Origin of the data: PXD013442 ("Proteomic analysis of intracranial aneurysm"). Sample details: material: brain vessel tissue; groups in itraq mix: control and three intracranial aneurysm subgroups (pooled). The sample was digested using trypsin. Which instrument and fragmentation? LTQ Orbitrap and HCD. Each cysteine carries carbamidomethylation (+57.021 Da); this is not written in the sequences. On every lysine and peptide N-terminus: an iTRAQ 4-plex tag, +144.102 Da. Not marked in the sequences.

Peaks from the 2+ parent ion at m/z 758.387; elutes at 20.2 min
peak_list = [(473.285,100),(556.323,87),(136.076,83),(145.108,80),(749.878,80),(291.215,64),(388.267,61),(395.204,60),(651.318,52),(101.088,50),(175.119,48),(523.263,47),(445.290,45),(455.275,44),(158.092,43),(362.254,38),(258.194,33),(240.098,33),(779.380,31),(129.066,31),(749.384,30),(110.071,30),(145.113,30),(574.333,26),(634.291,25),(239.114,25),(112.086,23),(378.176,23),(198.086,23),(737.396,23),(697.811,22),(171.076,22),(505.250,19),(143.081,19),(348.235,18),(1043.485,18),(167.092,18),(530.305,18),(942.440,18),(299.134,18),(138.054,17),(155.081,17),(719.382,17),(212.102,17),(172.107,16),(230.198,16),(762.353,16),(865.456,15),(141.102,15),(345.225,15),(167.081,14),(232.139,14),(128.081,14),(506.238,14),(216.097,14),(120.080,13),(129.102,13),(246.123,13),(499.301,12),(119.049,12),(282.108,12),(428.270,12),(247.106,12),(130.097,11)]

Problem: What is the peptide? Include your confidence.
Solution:
* ISQTYQQQYGR	firm

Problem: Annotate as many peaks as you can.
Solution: imm R-NH3 112.09, imm Y 136.08, tag ion 145.11, y1-NH3 158.09, y1 175.12, int SQ-H2O 198.09, int SQ 216.10, a1 230.20, y2 232.14, b1 258.19, b2 345.23, y3-NH3 378.18, y3 395.20, a3 445.29, b3-H2O 455.28, b3 473.29, y4-H2O 505.25, y4-NH3 506.24, y4 523.26, b4-H2O 556.32, b4 574.33, y5-NH3 634.29, y5 651.32, b5-H2O 719.38, b5 737.40, prec-H2O++ 749.38, prec-NH3++ 749.88, y6-NH3 762.35, y6 779.38, b6 865.46, y7 942.44, y8 1043.49

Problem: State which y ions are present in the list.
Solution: y1, y2, y3, y4, y5, y6, y7 and y8.